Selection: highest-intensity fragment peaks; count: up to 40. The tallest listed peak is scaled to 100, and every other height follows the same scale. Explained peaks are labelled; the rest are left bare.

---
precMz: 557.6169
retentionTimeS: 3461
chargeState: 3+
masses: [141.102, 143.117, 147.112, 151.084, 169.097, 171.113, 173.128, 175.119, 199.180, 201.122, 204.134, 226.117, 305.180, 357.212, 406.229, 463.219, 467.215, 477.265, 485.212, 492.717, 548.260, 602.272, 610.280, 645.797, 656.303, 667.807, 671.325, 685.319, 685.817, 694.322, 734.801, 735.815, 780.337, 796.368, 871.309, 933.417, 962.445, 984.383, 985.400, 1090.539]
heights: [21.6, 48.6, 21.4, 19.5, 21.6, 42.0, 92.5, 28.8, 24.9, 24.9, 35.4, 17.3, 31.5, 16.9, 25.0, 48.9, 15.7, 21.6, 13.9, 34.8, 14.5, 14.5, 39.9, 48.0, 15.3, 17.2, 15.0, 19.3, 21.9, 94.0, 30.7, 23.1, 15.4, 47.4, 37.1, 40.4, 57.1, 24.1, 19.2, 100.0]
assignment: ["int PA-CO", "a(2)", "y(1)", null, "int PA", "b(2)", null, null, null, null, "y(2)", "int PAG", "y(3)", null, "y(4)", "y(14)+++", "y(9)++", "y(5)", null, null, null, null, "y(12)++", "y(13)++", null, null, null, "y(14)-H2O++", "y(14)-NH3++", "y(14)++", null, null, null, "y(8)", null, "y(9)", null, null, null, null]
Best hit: GLIPAGTQHGMMATTGK
Confidence: 0.99
Lower-ranked matches: none
PTMs: none
Molecular formula: C70H119N21O22S2
Calculated mass: 1669.8280 Da
Precursor mass error: +0.5 ppm
Matched intensity: 51%
Bond coverage: 11 of 16
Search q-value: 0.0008
From protein: Proline-rich coiled-coil 2C (Prrc2c, A0ABK0LXS5)
Precursor neutral mass: 1669.829 Da
Residues whose order the peaks leave open: G1-L2, G6-Q8, G10-M12

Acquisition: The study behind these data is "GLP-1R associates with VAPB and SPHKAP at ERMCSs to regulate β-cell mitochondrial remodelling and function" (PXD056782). Taxon: Rattus norvegicus. Digest: trypsin. Instrument: Q Exactive (fragmentation by HCD).